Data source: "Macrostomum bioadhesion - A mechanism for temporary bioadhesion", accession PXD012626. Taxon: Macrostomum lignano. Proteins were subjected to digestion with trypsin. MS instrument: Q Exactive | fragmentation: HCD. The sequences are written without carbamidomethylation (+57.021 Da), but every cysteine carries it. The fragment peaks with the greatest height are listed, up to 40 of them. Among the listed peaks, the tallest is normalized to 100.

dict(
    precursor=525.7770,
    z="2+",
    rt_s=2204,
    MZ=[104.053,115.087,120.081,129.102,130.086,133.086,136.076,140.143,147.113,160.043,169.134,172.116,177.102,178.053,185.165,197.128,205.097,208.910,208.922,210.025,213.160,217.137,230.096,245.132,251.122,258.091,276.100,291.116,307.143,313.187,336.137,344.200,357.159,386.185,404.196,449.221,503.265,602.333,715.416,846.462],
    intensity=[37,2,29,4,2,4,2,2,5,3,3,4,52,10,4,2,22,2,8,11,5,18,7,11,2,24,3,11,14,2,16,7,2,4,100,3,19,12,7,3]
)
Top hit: GFMLVVPCK
Est. probability: 99%
Chemical formula: C48H79N11O11S2 | Monoisotopic mass: 1049.5402 Da | Backbone bonds with an ion: 7 of 8 | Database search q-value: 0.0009 | Observed mass: 1049.539 Da | Order taken from the database: G1-F2
Peak labels: 404.20 -> y3, 177.10 -> a2, 104.05 -> imm. M, 120.08 -> imm. F, 258.09 -> int. PC, 205.10 -> b2, 503.27 -> y4, 217.14 -> int. ML-28, 336.14 -> b3, 307.14 -> y2, 602.33 -> y5, 245.13 -> int. ML, 715.42 -> y6, 344.20 -> int. MLV, 230.10 -> int. PC-28, 213.16 -> int. LV, 147.11 -> y1, 386.19 -> y3-18, 185.17 -> int. LV-28, 129.10 -> y1-18, 449.22 -> b4, 846.46 -> y7, 169.13 -> int. VP-28, 130.09 -> y1-17, 197.13 -> int. VP, 357.16 -> int. VPC